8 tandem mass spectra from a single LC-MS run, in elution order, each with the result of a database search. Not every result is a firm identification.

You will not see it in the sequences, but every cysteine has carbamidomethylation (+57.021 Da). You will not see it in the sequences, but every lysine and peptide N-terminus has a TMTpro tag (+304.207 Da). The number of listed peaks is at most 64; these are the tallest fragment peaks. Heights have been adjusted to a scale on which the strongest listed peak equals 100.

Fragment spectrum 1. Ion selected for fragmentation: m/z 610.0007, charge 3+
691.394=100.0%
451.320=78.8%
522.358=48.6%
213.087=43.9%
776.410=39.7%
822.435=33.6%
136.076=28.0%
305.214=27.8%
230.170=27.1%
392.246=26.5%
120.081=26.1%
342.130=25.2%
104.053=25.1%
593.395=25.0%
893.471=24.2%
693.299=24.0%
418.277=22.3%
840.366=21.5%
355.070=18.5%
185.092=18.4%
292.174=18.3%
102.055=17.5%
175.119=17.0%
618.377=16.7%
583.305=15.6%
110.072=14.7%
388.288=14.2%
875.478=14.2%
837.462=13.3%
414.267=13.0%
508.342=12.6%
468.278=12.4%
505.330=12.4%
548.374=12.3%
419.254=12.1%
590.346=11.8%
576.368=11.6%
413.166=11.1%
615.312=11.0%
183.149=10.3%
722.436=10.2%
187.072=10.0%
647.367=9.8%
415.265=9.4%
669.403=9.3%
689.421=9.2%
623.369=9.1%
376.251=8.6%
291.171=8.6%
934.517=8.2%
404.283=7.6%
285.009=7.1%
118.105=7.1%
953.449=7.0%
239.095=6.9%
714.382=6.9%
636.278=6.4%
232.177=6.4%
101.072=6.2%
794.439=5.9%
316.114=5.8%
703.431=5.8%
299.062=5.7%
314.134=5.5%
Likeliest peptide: SLADMAPDEAAK as its M+1 isotope (very high)
Molecular formula: C66[13C]14H133N15[15N]4O26S
Observed mass: 1826.980 Da (M+1 peak)
Order taken from the database: none
Fragment ions:
691.394=100.0% b4
451.320=78.8% y1
522.358=48.6% y2
213.087=43.9% ?
776.410=39.7% ?
822.435=33.6% b5
136.076=28.0% ?
305.214=27.8% cleaved tag
230.170=27.1% ?
392.246=26.5% b1
120.081=26.1% ?
342.130=25.2% PDE internal
104.053=25.1% immonium M
593.395=25.0% y3
893.471=24.2% b6
693.299=24.0% ?
418.277=22.3% ?
840.366=21.5% ?
355.070=18.5% ?
185.092=18.4% ?
292.174=18.3% ?
102.055=17.5% immonium E
175.119=17.0% ?
618.377=16.7% ?
583.305=15.6% ?
110.072=14.7% ?
388.288=14.2% ?
875.478=14.2% ?
837.462=13.3% y5
414.267=13.0% ?
508.342=12.6% ?
468.278=12.4% ?
505.330=12.4% b2
548.374=12.3% a3
419.254=12.1% ?
590.346=11.8% ?
576.368=11.6% b3
413.166=11.1% APDE internal
615.312=11.0% ?
183.149=10.3% ?
722.436=10.2% y4
187.072=10.0% ?
647.367=9.8% ?
415.265=9.4% ?
669.403=9.3% ?
689.421=9.2% ?
623.369=9.1% ?
376.251=8.6% ?
291.171=8.6% ?
934.517=8.2% y6
404.283=7.6% ?
285.009=7.1% ?
118.105=7.1% ?
953.449=7.0% ?
239.095=6.9% ?
714.382=6.9% ?
636.278=6.4% ?
232.177=6.4% ?
101.072=6.2% ?
794.439=5.9% a5
316.114=5.8% DEA internal
703.431=5.8% ?
299.062=5.7% ?
314.134=5.5% ?

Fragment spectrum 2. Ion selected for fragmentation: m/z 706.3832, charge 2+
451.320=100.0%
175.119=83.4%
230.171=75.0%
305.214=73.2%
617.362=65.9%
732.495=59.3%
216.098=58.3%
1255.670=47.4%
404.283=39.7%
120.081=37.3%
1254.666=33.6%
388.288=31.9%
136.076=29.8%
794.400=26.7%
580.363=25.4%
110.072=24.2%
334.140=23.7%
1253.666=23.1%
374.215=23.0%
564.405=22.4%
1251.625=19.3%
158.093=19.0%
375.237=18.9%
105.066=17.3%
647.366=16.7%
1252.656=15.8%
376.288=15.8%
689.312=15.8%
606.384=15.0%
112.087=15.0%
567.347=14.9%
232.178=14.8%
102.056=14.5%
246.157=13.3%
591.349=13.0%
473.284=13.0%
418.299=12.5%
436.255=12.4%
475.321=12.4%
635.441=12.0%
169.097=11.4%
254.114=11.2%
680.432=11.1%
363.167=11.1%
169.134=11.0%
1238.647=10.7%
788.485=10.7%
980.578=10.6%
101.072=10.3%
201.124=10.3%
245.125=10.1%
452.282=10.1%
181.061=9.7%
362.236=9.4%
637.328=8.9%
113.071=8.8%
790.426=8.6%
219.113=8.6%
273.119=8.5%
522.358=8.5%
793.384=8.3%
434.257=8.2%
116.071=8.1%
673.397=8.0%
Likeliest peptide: MSGVDLELSR as its M+1 isotope (low)
Observed mass: 1410.752 Da (M+1 peak)
Fragment ions:
451.320=100.0% ?
175.119=83.4% y1
230.171=75.0% ?
305.214=73.2% cleaved tag
617.362=65.9% y5
732.495=59.3% ?
216.098=58.3% ?
1255.670=47.4% ?
404.283=39.7% ?
120.081=37.3% ?
1254.666=33.6% ?
388.288=31.9% ?
136.076=29.8% ?
794.400=26.7% b5
580.363=25.4% ?
110.072=24.2% ?
334.140=23.7% ?
1253.666=23.1% ?
374.215=23.0% ?
564.405=22.4% ?
1251.625=19.3% ?
158.093=19.0% y1-NH3
375.237=18.9% y3
105.066=17.3% ?
647.366=16.7% ?
1252.656=15.8% ?
376.288=15.8% ?
689.312=15.8% ?
606.384=15.0% ?
112.087=15.0% immonium R-NH3
567.347=14.9% ?
232.178=14.8% ?
102.056=14.5% immonium E
246.157=13.3% ?
591.349=13.0% ?
473.284=13.0% ?
418.299=12.5% ?
436.255=12.4% b1
475.321=12.4% ?
635.441=12.0% ?
169.097=11.4% ?
254.114=11.2% ?
680.432=11.1% ?
363.167=11.1% ?
169.134=11.0% ?
1238.647=10.7% ?
788.485=10.7% ?
980.578=10.6% ?
101.072=10.3% ?
201.124=10.3% ?
245.125=10.1% y2-NH3
452.282=10.1% ?
181.061=9.7% ?
362.236=9.4% ?
637.328=8.9% ?
113.071=8.8% ?
790.426=8.6% ?
219.113=8.6% ?
273.119=8.5% ?
522.358=8.5% ?
793.384=8.3% ?
434.257=8.2% ?
116.071=8.1% ?
673.397=8.0% ?

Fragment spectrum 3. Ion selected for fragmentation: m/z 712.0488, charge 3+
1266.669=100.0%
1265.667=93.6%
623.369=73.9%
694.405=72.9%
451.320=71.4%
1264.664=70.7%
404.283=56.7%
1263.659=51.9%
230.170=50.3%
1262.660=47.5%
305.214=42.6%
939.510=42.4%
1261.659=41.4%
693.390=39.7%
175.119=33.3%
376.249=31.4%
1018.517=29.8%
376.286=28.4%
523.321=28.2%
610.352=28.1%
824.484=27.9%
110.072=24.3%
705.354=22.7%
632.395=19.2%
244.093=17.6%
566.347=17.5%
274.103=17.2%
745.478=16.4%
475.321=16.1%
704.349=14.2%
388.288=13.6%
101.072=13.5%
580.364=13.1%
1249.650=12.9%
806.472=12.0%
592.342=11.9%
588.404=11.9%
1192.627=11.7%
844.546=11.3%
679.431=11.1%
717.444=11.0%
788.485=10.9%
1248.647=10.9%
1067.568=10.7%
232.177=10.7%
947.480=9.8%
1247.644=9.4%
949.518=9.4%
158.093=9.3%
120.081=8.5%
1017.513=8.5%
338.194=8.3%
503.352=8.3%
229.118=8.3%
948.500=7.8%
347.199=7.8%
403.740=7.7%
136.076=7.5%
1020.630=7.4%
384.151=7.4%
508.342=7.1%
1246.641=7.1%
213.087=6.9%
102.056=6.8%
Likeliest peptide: AFSTLDQTGDVAGDK as its M+1 isotope (very high)
Molecular formula: C80[13C]14H151N19[15N]4O32
Observed mass: 2133.125 Da (M+1 peak)
Order taken from the database: T4-L5, T8-V11
Fragment ions:
1266.669=100.0% ?
1265.667=93.6% ?
623.369=73.9% y3
694.405=72.9% y4
451.320=71.4% y1
1264.664=70.7% ?
404.283=56.7% ?
1263.659=51.9% ?
230.170=50.3% ?
1262.660=47.5% ?
305.214=42.6% cleaved tag
939.510=42.4% b6
1261.659=41.4% ?
693.390=39.7% b4-H2O
175.119=33.3% ?
376.249=31.4% b1
1018.517=29.8% ?
376.286=28.4% ?
523.321=28.2% b2
610.352=28.1% b3
824.484=27.9% b5
110.072=24.3% ?
705.354=22.7% ?
632.395=19.2% ?
244.093=17.6% AGD internal
566.347=17.5% y2
274.103=17.2% TGD internal
745.478=16.4% ?
475.321=16.1% ?
704.349=14.2% ?
388.288=13.6% ?
101.072=13.5% immonium Q
580.364=13.1% ?
1249.650=12.9% ?
806.472=12.0% b5-H2O
592.342=11.9% b3-H2O
588.404=11.9% ?
1192.627=11.7% ?
844.546=11.3% ?
679.431=11.1% ?
717.444=11.0% ?
788.485=10.9% ?
1248.647=10.9% ?
1067.568=10.7% b7
232.177=10.7% ?
947.480=9.8% ?
1247.644=9.4% ?
949.518=9.4% ?
158.093=9.3% ?
120.081=8.5% immonium F
1017.513=8.5% ?
338.194=8.3% ?
503.352=8.3% ?
229.118=8.3% ?
948.500=7.8% y7-NH3
347.199=7.8% ?
403.740=7.7% ?
136.076=7.5% ?
1020.630=7.4% ?
384.151=7.4% ?
508.342=7.1% ?
1246.641=7.1% ?
213.087=6.9% ?
102.056=6.8% ?

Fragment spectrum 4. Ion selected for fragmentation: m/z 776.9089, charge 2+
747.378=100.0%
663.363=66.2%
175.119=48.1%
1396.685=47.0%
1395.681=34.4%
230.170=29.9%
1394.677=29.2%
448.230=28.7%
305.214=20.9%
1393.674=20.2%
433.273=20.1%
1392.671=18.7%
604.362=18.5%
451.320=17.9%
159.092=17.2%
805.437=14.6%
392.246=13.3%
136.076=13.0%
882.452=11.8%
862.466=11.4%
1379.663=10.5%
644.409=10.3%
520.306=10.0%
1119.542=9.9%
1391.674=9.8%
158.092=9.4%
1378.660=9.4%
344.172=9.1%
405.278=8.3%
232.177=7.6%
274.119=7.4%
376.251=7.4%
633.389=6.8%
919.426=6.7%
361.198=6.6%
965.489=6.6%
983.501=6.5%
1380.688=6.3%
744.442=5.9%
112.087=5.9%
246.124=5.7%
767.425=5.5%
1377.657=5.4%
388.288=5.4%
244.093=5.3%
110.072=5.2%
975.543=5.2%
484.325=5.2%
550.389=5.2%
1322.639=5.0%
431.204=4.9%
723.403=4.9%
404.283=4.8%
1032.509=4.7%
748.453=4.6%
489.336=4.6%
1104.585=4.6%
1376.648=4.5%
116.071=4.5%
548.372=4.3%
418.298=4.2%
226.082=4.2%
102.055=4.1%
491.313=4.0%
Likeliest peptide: QSLGDGLESWR as its M+1 isotope (very high)
Molecular formula: C61[13C]7H107N17[15N]2O22
Observed mass: 1551.803 Da (M+1 peak)
Order taken from the database: G4-D5
Fragment ions:
747.378=100.0% y6
663.363=66.2% ?
175.119=48.1% y1
1396.685=47.0% ?
1395.681=34.4% ?
230.170=29.9% ?
1394.677=29.2% ?
448.230=28.7% y3
305.214=20.9% cleaved tag
1393.674=20.2% ?
433.273=20.1% b1
1392.671=18.7% ?
604.362=18.5% ?
451.320=17.9% ?
159.092=17.2% immonium W
805.437=14.6% b5
392.246=13.3% ?
136.076=13.0% ?
882.452=11.8% ?
862.466=11.4% b6
1379.663=10.5% ?
644.409=10.3% ?
520.306=10.0% b2
1119.542=9.9% y10
1391.674=9.8% ?
158.092=9.4% y1-NH3
1378.660=9.4% ?
344.172=9.1% y2-NH3
405.278=8.3% a1
232.177=7.6% ?
274.119=7.4% ?
376.251=7.4% ?
633.389=6.8% b3
919.426=6.7% y8
361.198=6.6% y2
965.489=6.6% ?
983.501=6.5% ?
1380.688=6.3% ?
744.442=5.9% ?
112.087=5.9% immonium R-NH3
246.124=5.7% ?
767.425=5.5% ?
1377.657=5.4% ?
388.288=5.4% ?
244.093=5.3% ?
110.072=5.2% ?
975.543=5.2% b7
484.325=5.2% ?
550.389=5.2% ?
1322.639=5.0% ?
431.204=4.9% y3-NH3
723.403=4.9% ?
404.283=4.8% ?
1032.509=4.7% y9
748.453=4.6% ?
489.336=4.6% ?
1104.585=4.6% b8
1376.648=4.5% ?
116.071=4.5% ?
548.372=4.3% ?
418.298=4.2% ?
226.082=4.2% ?
102.055=4.1% immonium E
491.313=4.0% ?

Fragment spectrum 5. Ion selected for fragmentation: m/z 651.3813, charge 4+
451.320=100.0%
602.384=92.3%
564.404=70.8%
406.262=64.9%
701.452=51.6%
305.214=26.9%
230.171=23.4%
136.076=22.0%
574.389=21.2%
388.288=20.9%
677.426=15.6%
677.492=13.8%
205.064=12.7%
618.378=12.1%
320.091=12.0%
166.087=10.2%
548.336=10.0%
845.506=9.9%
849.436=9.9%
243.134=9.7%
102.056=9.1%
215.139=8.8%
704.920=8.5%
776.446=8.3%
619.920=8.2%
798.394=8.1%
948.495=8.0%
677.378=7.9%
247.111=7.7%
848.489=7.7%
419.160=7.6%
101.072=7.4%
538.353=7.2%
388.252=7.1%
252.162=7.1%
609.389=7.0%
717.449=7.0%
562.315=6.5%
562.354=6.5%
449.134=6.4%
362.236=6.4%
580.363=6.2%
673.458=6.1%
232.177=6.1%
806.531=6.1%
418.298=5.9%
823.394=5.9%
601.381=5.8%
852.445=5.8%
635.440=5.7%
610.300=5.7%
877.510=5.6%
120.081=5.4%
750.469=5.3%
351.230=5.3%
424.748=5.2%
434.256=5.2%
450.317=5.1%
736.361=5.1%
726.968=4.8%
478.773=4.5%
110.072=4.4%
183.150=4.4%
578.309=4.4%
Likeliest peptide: TPVVM[Oxidation]GDEVDKEILK as its M+1 isotope (very high)
Molecular formula: C97[13C]21H200N20[15N]6O35S
Observed mass: 2601.496 Da (M+1 peak)
Order taken from the database: P2-V3, G6-E8, V9-D10
Fragment ions:
451.320=100.0% y1
602.384=92.3% b3
564.404=70.8% y2
406.262=64.9% b1
701.452=51.6% b4
305.214=26.9% cleaved tag
230.171=23.4% ?
136.076=22.0% ?
574.389=21.2% a3
388.288=20.9% ?
677.426=15.6% ?
677.492=13.8% y3
205.064=12.7% M[Oxidation]G internal
618.378=12.1% ?
320.091=12.0% M[Oxidation]GD internal
166.087=10.2% ?
548.336=10.0% DK internal
845.506=9.9% ?
849.436=9.9% ?
243.134=9.7% EI internal
102.056=9.1% immonium E
215.139=8.8% EI-CO internal
704.920=8.5% ?
776.446=8.3% EVDK internal
619.920=8.2% y5^2
798.394=8.1% ?
948.495=8.0% ?
677.378=7.9% DKE internal
247.111=7.7% VM[Oxidation] internal
848.489=7.7% b5
419.160=7.6% VM[Oxidation]GD internal
101.072=7.4% ?
538.353=7.2% ?
388.252=7.1% ?
252.162=7.1% ?
609.389=7.0% ?
717.449=7.0% ?
562.315=6.5% ?
562.354=6.5% KE internal
449.134=6.4% M[Oxidation]GDE internal
362.236=6.4% ?
580.363=6.2% ?
673.458=6.1% a4
232.177=6.1% ?
806.531=6.1% y4
418.298=5.9% ?
823.394=5.9% ?
601.381=5.8% ?
852.445=5.8% ?
635.440=5.7% ?
610.300=5.7% ?
877.510=5.6% y10^2
120.081=5.4% ?
750.469=5.3% ?
351.230=5.3% ?
424.748=5.2% ?
434.256=5.2% ?
450.317=5.1% ?
736.361=5.1% ?
726.968=4.8% y7^2
478.773=4.5% ?
110.072=4.4% ?
183.150=4.4% ?
578.309=4.4% ?

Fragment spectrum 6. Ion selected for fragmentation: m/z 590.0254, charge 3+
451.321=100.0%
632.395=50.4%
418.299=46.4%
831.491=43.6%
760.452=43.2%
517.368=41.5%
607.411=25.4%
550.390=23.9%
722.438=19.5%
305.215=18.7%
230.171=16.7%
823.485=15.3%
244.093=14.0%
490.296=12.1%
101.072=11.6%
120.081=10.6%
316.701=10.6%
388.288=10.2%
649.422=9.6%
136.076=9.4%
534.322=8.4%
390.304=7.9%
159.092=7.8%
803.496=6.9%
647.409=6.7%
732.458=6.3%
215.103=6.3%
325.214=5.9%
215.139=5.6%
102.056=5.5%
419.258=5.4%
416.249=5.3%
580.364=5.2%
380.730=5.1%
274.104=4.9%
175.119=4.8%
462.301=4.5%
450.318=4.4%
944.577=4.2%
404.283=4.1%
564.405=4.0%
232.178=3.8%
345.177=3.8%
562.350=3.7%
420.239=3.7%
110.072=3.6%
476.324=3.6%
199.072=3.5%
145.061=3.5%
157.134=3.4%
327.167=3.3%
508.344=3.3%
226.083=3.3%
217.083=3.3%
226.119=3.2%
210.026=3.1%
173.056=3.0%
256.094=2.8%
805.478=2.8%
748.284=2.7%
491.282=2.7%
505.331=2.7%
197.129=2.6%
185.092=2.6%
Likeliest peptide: LVDQALTN[Deamidated]GVK as its M+1 isotope (high)
Molecular formula: C66[13C]14H137N15[15N]4O24
Observed mass: 1767.054 Da (M+1 peak)
Order taken from the database: none
Fragment ions:
451.321=100.0% y1
632.395=50.4% b3
418.299=46.4% b1
831.491=43.6% b5
760.452=43.2% b4
517.368=41.5% b2
607.411=25.4% y3
550.390=23.9% y2
722.438=19.5% y4
305.215=18.7% cleaved tag
230.171=16.7% ?
823.485=15.3% y5
244.093=14.0% DQ internal
490.296=12.1% ?
101.072=11.6% immonium Q
120.081=10.6% ?
316.701=10.6% ?
388.288=10.2% ?
649.422=9.6% ?
136.076=9.4% ?
534.322=8.4% ?
390.304=7.9% a1
159.092=7.8% ?
803.496=6.9% a5
647.409=6.7% ?
732.458=6.3% a4
215.103=6.3% VD internal
325.214=5.9% ?
215.139=5.6% LT internal
102.056=5.5% ?
419.258=5.4% ?
416.249=5.3% ?
580.364=5.2% ?
380.730=5.1% ?
274.104=4.9% TN[Deamidated]G internal
175.119=4.8% ?
462.301=4.5% ?
450.318=4.4% ?
944.577=4.2% b6
404.283=4.1% ?
564.405=4.0% ?
232.178=3.8% ?
345.177=3.8% ?
562.350=3.7% ?
420.239=3.7% ?
110.072=3.6% ?
476.324=3.6% ?
199.072=3.5% TN[Deamidated]-H2O internal
145.061=3.5% N[Deamidated]G-CO internal
157.134=3.4% ?
327.167=3.3% ?
508.344=3.3% ?
226.083=3.3% ?
217.083=3.3% TN[Deamidated] internal
226.119=3.2% ?
210.026=3.1% ?
173.056=3.0% N[Deamidated]G internal
256.094=2.8% TN[Deamidated]G-H2O internal
805.478=2.8% y5-H2O
748.284=2.7% ?
491.282=2.7% ?
505.331=2.7% ?
197.129=2.6% LT-H2O internal
185.092=2.6% ?

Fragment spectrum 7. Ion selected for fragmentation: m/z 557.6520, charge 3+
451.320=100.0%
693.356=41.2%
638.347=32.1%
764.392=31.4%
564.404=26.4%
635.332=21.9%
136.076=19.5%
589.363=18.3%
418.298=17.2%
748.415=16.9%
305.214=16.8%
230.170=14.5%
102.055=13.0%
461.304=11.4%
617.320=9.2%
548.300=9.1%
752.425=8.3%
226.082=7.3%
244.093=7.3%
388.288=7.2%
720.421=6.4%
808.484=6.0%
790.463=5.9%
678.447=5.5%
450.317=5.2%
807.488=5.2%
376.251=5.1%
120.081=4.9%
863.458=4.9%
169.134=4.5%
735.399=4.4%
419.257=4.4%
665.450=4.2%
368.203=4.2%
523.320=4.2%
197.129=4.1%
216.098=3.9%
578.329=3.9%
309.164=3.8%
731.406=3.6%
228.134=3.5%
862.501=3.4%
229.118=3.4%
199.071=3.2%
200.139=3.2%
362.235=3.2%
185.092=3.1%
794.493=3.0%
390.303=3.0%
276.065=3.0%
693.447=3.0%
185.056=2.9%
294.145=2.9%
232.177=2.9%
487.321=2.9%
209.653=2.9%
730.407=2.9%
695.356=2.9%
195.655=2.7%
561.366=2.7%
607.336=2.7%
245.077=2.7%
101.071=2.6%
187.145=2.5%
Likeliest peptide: LCDAVENLK as its M+1 isotope (very high)
Molecular formula: C60[13C]14H126N14[15N]4O22S
Observed mass: 1669.934 Da (M+1 peak)
Order taken from the database: none
Fragment ions:
451.320=100.0% y1
693.356=41.2% b3
638.347=32.1% ?
764.392=31.4% b4
564.404=26.4% y2
635.332=21.9% ?
136.076=19.5% ?
589.363=18.3% ?
418.298=17.2% b1
748.415=16.9% ?
305.214=16.8% cleaved tag
230.170=14.5% ?
102.055=13.0% immonium E
461.304=11.4% ?
617.320=9.2% ?
548.300=9.1% ?
752.425=8.3% ?
226.082=7.3% EN-H2O internal
244.093=7.3% EN internal
388.288=7.2% ?
720.421=6.4% ?
808.484=6.0% y4 13C
790.463=5.9% y4-NH3
678.447=5.5% y3
450.317=5.2% ?
807.488=5.2% y4
376.251=5.1% ?
120.081=4.9% ?
863.458=4.9% b5
169.134=4.5% ?
735.399=4.4% ?
419.257=4.4% ?
665.450=4.2% ?
368.203=4.2% ?
523.320=4.2% ?
197.129=4.1% ?
216.098=3.9% EN-CO internal
578.329=3.9% b2
309.164=3.8% ?
731.406=3.6% ?
228.134=3.5% NL internal
862.501=3.4% ?
229.118=3.4% VE internal
199.071=3.2% ?
200.139=3.2% NL-CO internal
362.235=3.2% ?
185.092=3.1% ?
794.493=3.0% ?
390.303=3.0% a1
276.065=3.0% CD internal
693.447=3.0% ?
185.056=2.9% ?
294.145=2.9% ?
232.177=2.9% ?
487.321=2.9% ?
209.653=2.9% ?
730.407=2.9% ?
695.356=2.9% ?
195.655=2.7% ?
561.366=2.7% ?
607.336=2.7% ?
245.077=2.7% ?
101.071=2.6% ?
187.145=2.5% ?

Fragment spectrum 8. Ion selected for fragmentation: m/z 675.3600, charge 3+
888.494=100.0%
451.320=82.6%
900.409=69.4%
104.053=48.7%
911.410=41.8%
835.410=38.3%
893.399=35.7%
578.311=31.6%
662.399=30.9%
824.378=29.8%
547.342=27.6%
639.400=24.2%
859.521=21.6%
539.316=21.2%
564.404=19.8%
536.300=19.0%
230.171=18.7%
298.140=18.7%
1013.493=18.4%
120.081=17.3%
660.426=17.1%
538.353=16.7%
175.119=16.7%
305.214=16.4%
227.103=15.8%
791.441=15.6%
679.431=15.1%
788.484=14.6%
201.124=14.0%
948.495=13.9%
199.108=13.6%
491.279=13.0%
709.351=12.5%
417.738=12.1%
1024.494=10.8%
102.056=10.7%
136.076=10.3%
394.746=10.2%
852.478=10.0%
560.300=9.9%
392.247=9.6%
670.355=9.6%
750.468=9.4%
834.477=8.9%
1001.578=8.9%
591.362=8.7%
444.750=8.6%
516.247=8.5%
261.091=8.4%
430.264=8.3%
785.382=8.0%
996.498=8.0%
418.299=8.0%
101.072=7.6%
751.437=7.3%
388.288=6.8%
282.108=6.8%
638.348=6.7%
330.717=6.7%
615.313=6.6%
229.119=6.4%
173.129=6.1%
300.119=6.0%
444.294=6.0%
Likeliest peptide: SFMDDLMEADIK as its M+1 isotope (high)
Molecular formula: C76[13C]14H145N15[15N]4O28S2
Observed mass: 2023.058 Da (M+1 peak)
Order taken from the database: M7-E8
Fragment ions:
888.494=100.0% ?
451.320=82.6% y1
900.409=69.4% b5
104.053=48.7% immonium M
911.410=41.8% ?
835.410=38.3% ?
893.399=35.7% ?
578.311=31.6% ?
662.399=30.9% y3-NH3
824.378=29.8% ?
547.342=27.6% ?
639.400=24.2% ?
859.521=21.6% ?
539.316=21.2% b2
564.404=19.8% y2
536.300=19.0% ?
230.171=18.7% ?
298.140=18.7% ?
1013.493=18.4% b6
120.081=17.3% immonium F
660.426=17.1% ?
538.353=16.7% ?
175.119=16.7% ?
305.214=16.4% cleaved tag
227.103=15.8% ?
791.441=15.6% ?
679.431=15.1% y3
788.484=14.6% ?
201.124=14.0% ?
948.495=13.9% ?
199.108=13.6% ?
491.279=13.0% ?
709.351=12.5% ?
417.738=12.1% ?
1024.494=10.8% ?
102.056=10.7% immonium E
136.076=10.3% ?
394.746=10.2% ?
852.478=10.0% ?
560.300=9.9% ?
392.247=9.6% b1
670.355=9.6% b3
750.468=9.4% y4
834.477=8.9% ?
1001.578=8.9% ?
591.362=8.7% ?
444.750=8.6% ?
516.247=8.5% ?
261.091=8.4% ?
430.264=8.3% ?
785.382=8.0% b4
996.498=8.0% ?
418.299=8.0% ?
101.072=7.6% ?
751.437=7.3% ?
388.288=6.8% ?
282.108=6.8% ?
638.348=6.7% ?
330.717=6.7% ?
615.313=6.6% ?
229.119=6.4% ?
173.129=6.1% ?
300.119=6.0% ?
444.294=6.0% ?

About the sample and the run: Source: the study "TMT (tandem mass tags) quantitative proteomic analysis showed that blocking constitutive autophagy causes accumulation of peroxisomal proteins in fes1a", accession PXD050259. Sample organism: Arabidopsis thaliana. Experimental condition: material: seedlings; medium: MS solid medium. The sample was digested using trypsin. Acquisition details: instrument Q Exactive HF, fragmentation HCD.